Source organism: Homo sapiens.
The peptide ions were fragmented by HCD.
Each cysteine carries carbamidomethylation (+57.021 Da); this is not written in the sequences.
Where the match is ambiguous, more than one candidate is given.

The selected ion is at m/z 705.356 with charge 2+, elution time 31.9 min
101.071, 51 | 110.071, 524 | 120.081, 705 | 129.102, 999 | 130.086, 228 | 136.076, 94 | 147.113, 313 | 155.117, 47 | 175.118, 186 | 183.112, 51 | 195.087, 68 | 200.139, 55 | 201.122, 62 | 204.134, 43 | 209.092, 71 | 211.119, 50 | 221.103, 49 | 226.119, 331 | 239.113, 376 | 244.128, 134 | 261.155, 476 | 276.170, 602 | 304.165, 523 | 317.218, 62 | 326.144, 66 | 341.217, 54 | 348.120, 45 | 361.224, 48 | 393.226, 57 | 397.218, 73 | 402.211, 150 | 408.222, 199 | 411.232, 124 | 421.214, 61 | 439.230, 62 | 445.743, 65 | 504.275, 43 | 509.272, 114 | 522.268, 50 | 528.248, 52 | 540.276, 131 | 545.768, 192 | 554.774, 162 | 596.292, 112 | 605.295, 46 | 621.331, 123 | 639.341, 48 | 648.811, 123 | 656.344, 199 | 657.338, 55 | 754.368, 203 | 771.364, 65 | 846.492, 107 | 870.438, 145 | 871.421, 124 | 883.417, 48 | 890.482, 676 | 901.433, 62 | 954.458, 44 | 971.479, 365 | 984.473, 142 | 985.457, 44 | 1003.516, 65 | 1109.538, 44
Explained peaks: y1 +K 147.113, y2 +N 261.155, y3 +F 408.222, y4 +T 509.272, y5 +F 656.344, y6 +D 771.364, y7 +V 870.438, y8 +T 971.479, y9^2 +H 554.774, y10^2 +T 605.295, y11^2 +S 648.811, b2 +IS 201.122, b4 +TH 439.230, b5 +T 540.276, b6 +V 639.341, b7 +D 754.368, b8 +F 901.433, y1-H2O 129.102, y1-NH3 130.086, y2-NH3 244.128, y8-NH3 954.458, y9-H2O^2 545.768, y10-H2O^2 596.292, b2-H2O 183.112, b4-H2O 421.214, b5-H2O 522.268, b6-H2O 621.331, b8-H2O 883.417, b9-H2O 984.473, a4 411.232, TH-CO internal 211.119, TH-H2O internal 221.103, TH internal 239.113, STH internal 326.144, immonium H 110.071, immonium F 120.081
Interpretation: ISTHTVDFTFNK
Estimated confidence: 99%
Modified residues: none | Chemical formula: C64H96N16O20 | Explained intensity: 64% | Organism: Homo sapiens | Measured neutral mass: 1408.697 Da